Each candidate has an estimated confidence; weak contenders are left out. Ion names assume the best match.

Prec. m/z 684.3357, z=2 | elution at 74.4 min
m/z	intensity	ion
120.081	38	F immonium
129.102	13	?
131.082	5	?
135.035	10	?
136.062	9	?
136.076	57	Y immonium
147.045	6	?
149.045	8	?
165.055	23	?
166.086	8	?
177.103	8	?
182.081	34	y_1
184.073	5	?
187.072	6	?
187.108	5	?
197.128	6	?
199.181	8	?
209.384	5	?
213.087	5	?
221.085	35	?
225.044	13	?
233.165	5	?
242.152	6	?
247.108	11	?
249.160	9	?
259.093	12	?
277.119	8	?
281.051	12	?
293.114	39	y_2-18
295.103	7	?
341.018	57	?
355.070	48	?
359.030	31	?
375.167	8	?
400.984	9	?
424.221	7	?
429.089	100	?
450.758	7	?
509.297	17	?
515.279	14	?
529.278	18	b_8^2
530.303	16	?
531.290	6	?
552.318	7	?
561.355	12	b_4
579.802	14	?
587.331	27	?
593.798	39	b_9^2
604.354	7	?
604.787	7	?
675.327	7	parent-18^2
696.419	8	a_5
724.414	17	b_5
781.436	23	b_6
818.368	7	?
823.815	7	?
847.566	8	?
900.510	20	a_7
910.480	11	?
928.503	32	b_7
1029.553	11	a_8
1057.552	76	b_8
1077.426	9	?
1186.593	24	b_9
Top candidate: RKYLYGFEEY
ID confidence: 99%
Other candidates: n/a
Mods: none
Precursor mass error: +0.8 ppm
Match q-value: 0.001
Protein match: AT-rich interactive domain-containing protein 4A (ARID4A, P29374)
Position in protein: 390-399
Precursor neutral mass: 1366.657 Da
Order not shown by the fragments: R1-L4

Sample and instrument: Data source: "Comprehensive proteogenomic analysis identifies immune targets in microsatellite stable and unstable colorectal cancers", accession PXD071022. Sample origin: Homo sapiens. Experimental condition: material: primary tumor tissue (colon); clinical group: colorectal adenocarcinoma; extract: HLA class I peptides (W6/32 immunoprecipitation). The peptides under study were measured in the absence of a protease digestion step. The data come from Orbitrap Ascend.